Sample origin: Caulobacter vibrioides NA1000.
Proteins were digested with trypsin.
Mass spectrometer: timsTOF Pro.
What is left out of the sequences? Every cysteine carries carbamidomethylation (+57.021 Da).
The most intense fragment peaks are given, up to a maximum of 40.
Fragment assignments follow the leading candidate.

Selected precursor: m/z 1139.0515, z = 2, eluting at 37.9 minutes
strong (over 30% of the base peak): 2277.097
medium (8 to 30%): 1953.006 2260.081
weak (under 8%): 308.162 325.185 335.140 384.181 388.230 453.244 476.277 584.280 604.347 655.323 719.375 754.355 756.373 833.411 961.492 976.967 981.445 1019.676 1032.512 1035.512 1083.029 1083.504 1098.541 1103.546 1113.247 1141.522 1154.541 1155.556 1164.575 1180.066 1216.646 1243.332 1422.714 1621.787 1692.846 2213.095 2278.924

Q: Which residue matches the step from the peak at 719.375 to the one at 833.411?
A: Spacing 114.036 -> asparagine (N), residue mass 114.043.

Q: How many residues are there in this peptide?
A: The peptide is 22 residues long.

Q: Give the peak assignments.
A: y4 (476.277), y6 (604.347), y7 (719.375), y8 (833.411), y10 (1032.512), y11 (1103.546), y12 (1216.646), y19^2 (976.967), b3 (325.185), b4 (453.244), b5 (584.280), b6 (655.323), b7 (756.373), b3-NH3 (308.162), p (2277.097)

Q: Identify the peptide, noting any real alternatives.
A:
- NPIQMATM[Oxidation]ASIAAQNDAGSTLR	99%

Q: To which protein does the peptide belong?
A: Type I protein secretion ATP-binding protein RsaD (rsaD, A0A0H3C5F7), residues 180 to 201.